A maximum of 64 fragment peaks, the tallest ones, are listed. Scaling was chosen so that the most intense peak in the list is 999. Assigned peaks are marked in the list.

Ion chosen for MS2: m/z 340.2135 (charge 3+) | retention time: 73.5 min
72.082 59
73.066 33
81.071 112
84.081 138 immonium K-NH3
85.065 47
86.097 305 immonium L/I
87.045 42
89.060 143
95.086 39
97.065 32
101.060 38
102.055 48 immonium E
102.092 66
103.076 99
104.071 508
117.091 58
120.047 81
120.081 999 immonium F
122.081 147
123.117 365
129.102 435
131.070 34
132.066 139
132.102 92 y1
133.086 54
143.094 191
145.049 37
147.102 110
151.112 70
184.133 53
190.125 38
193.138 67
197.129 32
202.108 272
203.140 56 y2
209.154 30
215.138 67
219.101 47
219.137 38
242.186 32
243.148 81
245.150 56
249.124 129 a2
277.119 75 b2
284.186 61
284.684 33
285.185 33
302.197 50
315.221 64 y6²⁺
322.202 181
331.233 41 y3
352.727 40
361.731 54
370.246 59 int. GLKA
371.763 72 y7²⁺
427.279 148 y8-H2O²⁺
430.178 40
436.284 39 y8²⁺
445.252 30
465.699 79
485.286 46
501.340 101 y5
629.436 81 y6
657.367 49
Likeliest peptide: FELKGLKAL, 0.99
PTMs: none; Monoisotopic mass: 1017.6223 Da; Precursor error: -3.5 ppm; Bonds covered: 7 of 8; From protein: Lysine-specific demethylase 2B (KDM2B, Q8NHM5); Protein positions: 512-520; Protein's organism: Homo sapiens

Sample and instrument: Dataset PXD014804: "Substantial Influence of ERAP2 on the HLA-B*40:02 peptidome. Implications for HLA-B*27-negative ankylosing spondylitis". Organism(s): Homo sapiens. Conditions of this sample: strain: HMy2.C1R transfected with HLA-B*40:02; material: B lymphoblastoid cells; extract: HLA class I-bound peptides (W6/32 immunoaffinity, acid elution). The workflow contained no protease digestion step. Measured on Q Exactive (HCD).